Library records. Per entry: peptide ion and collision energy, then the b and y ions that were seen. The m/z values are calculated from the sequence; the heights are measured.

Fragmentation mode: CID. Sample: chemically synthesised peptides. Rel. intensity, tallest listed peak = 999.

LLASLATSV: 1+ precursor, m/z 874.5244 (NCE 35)
298.213 40 b3
306.166 27 y3
377.203 40 y4
385.245 186 b4
490.287 120 y5
498.329 573 b5
569.366 733 b6
577.319 306 y6
648.356 999 y7
670.413 746 b7
757.445 746 b8
761.440 40 y8

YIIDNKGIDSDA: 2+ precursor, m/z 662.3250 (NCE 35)
205.082 40 y2
277.155 270 b2
292.114 10 y3
390.239 100 b3
407.141 150 y4
505.266 100 b4
516.772 80 b9^2
524.251 110 y10^2
577.246 100 y6
580.793 20 y11^2
617.801 999 b11^2
619.309 80 b5
705.341 70 y7
747.404 30 b6
804.425 50 b7
819.384 110 y8
917.509 310 b8
934.411 290 y9
1032.536 90 b9
1047.495 669 y10
1119.568 70 b10

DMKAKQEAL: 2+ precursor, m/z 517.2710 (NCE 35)
203.139 40 y2
247.075 60 b2
351.684 10 b6^2
375.170 30 b3
394.237 490 y7^2
416.205 50 b7^2
446.207 110 b4
451.724 280 b8^2
459.758 999 y8^2
460.240 370 y4
574.302 40 b5
588.335 110 y5
659.372 360 y6
702.360 40 b6
787.467 150 y7
831.403 60 b7
902.440 20 b8

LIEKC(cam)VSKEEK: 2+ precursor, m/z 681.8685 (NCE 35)
227.175 40 b2
276.155 659 y2
356.218 40 b3
372.210 10 b6^2
415.726 20 b7^2
440.216 10 y7^2
479.773 10 b8^2
504.263 60 y8^2
544.294 60 b9^2
568.784 230 y9^2
608.816 20 b10^2
620.325 10 y5
625.326 140 y10^2
644.344 190 b5
719.393 130 y6
743.412 10 b6
830.444 20 b7
1007.519 200 y8
1087.582 999 b9
1136.562 210 y9
1216.624 20 b10

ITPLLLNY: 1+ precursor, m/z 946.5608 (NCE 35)
409.208 40 y3
425.276 40 b4
522.292 40 y4
538.360 180 b5
635.376 20 y5
651.444 330 b6
732.429 999 y6
765.487 250 b7

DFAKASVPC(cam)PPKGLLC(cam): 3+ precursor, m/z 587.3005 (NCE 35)
179.048 120 y1
263.103 20 b2
292.133 80 y2
392.723 220 y7^2
408.716 30 b8^2
488.731 180 b9^2
521.265 539 y9^2
533.272 20 b5
537.258 20 b10^2
570.799 30 y10^2
620.304 20 b6
649.832 10 y12^2
687.386 50 y6
713.881 40 y13^2
719.372 430 b7
734.884 200 b14^2
749.399 100 y14^2
784.439 370 y7
791.427 999 b15^2
944.469 10 y8
976.456 90 b9

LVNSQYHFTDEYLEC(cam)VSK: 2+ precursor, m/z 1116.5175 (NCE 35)
333.213 40 y3
414.235 30 b4
493.244 440 y4
542.293 90 b5
622.286 310 y5
667.804 30 b11^2
695.813 50 y11^2
705.357 120 b6
735.371 230 y6
749.336 40 b12^2
764.343 90 y12^2
805.878 30 b13^2
842.416 460 b7
845.875 40 y13^2
870.399 90 b14^2
898.434 370 y7
909.904 70 y14^2
950.415 80 b15^2
953.420 270 y15^2
989.484 549 b8
999.949 30 b16^2
1010.441 709 y16^2
1027.476 819 y8
1043.465 120 b17^2
1059.975 50 y17^2
1090.532 320 b9
1142.503 270 y9
1205.559 709 b10
1243.551 779 y10
1334.601 330 b11
1390.620 809 y11
1497.664 330 b12
1527.678 999 y12
1610.749 240 b13
1690.742 470 y13
1739.791 460 b14
1818.800 20 y14
1899.822 40 b15
1905.832 30 y15
1998.890 160 b16

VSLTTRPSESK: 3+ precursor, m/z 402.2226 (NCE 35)
187.108 110 b2
234.145 60 y2
329.698 20 b6^2
453.238 170 y8^2
486.261 50 b9^2
509.780 999 y9^2
547.272 20 y5
553.296 599 y10^2

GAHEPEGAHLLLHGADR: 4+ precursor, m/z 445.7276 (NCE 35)
175.119 118 y1
266.125 118 b3
278.135 235 y5^2
334.677 88 y6^2
344.530 500 y9^3
361.183 118 y3
368.209 88 y10^3
371.521 29 b11^3
375.164 88 b8^2
387.216 999 y11^3
391.219 118 y7^2
395.167 235 b4
409.216 118 b12^3
418.204 823 y4
430.230 147 y12^3
454.902 147 b13^3
462.581 676 y13^3
473.909 59 b14^3
492.220 118 b5
500.236 764 b10^2
505.595 29 y14^3
516.291 294 y9^2
535.930 176 b16^3
551.809 294 y10^2
555.263 176 y5
556.778 294 b11^2
580.320 176 y11^2
613.320 470 b12^2
621.263 176 b6
644.841 29 y12^2
668.347 88 y6
678.284 29 b7
693.368 118 y13^2
749.321 88 b8
781.432 29 y7

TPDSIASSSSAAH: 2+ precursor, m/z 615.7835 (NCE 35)
199.108 20 b2
227.114 20 y2
298.151 40 y3
314.135 70 b3
385.183 70 y4
401.167 100 b4
472.215 100 y5
514.251 170 b5
559.247 190 y6
565.260 240 y12^2
585.288 150 b6
646.279 480 y7
672.320 20 b7
717.316 999 y8
759.352 10 b8
830.400 180 y9
846.384 10 b9
917.432 130 y10
1032.459 110 y11
1075.490 50 b12

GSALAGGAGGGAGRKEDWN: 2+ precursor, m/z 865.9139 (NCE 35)
329.182 38 b4
400.219 77 b5
585.299 38 b8
609.286 19 y12^2
637.797 135 y13^2
649.334 230 b16^2
666.308 307 y14^2
691.305 58 y5
699.342 58 b10
701.827 288 y15^2
706.847 999 b17^2
756.363 58 b11
758.369 211 y16^2
793.887 173 y17^2
799.887 577 b18^2
827.401 77 b12
837.403 211 y18^2
847.406 288 y6
904.427 115 y7
975.464 19 y8
1032.486 96 y9
1040.523 154 b14
1089.507 154 y10
1146.529 307 y11
1168.618 58 b15
1217.566 38 y12
1274.587 96 y13
1297.661 38 b16
1331.609 230 y14
1402.646 173 y15
1412.688 58 b17

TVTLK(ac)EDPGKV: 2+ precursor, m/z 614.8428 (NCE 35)
201.123 110 b2
246.181 60 y2
302.171 90 b3
303.203 40 y3
400.255 849 y4
407.719 10 y7^2
415.255 120 b4
464.261 10 y8^2
515.282 949 y5
556.303 749 b10^2
564.319 20 y10^2
585.361 310 b5
644.325 260 y6
714.403 509 b6
814.430 300 y7
829.430 999 b7
926.483 40 b8
927.515 150 y8
983.504 320 b9
1028.562 689 y9
1111.599 110 b10